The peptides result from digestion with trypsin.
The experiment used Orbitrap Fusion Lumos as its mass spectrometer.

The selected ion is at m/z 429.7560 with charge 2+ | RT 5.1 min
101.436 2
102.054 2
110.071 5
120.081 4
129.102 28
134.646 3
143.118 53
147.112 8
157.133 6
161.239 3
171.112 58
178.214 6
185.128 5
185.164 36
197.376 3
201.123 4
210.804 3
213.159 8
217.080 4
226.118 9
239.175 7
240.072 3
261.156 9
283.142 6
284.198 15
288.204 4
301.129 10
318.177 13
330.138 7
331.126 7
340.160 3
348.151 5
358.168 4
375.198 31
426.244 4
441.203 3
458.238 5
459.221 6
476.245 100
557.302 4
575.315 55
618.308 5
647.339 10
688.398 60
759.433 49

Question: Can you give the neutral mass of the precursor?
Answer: By the relation M = (m/z − 1.00728) × 2, M is 857.497 Da.

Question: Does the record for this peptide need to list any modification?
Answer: Negative.

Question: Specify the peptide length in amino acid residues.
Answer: 9 residues.

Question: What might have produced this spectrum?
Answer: VALVTGGNK (99%)

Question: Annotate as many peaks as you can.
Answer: y1 (147.112), y2 (261.156), y3 (318.177), y4 (375.198), y5 (476.245), y6 (575.315), y7 (688.398), y8 (759.433), b2 (171.112), b3 (284.198), y1-H2O (129.102), y4-NH3 (358.168), y5-H2O (458.238), y5-NH3 (459.221), y6-H2O (557.302), a2 (143.118), int. AL-CO (157.133), int. AL (185.128), int. LV-CO (185.164), int. VT (201.123), int. LV (213.159), int. TGGN (330.138)

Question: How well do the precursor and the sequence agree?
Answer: +0.4 ppm, based on a calculated m/z of 429.7558.